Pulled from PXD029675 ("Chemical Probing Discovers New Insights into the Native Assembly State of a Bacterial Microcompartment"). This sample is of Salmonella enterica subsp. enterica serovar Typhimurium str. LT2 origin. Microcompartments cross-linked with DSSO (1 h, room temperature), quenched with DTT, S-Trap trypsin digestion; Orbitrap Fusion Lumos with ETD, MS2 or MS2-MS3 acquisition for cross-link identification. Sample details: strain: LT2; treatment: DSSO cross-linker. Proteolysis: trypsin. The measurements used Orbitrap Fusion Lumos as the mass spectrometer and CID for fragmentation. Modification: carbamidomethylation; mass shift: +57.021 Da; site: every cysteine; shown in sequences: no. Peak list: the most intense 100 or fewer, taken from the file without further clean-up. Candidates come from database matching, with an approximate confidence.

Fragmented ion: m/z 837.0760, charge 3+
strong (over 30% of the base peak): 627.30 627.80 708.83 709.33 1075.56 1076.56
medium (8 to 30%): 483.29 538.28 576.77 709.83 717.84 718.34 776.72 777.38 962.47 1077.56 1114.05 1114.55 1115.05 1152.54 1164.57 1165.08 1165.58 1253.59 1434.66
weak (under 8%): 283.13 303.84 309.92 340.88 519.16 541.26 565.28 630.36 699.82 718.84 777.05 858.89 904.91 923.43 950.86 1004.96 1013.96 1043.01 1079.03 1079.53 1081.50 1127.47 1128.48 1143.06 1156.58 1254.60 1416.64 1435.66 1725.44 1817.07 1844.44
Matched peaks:
- 1075.56: b_11
- 1076.56: b_11 iso1
- 1077.56: b_11 iso2
- 483.29: b_5
- 1434.66: y_13
- 962.47: b_10
- 1435.66: y_13 iso1
- 1127.47: y_10
- 283.13: y_2
- 1128.48: y_10 iso1
- 630.36: b_6
- 1416.64: y_13-H2O
Putative peptide: ALQAVFAGM[+15.9949]GLPPITDEEVEAATY, probability 0.90
Modified residues: oxidation on M9 | Calculated monoisotopic mass: 2508.2094 Da | Error: -1.3 ppm | Intensity explained: 31% | Bond coverage: 6 of 23 | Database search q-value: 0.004 | Neutral mass: 2508.206 Da | Order not fixed by the main ion series: A1-V5, A7-G10, P12-I14, T15-A22, T23-Y24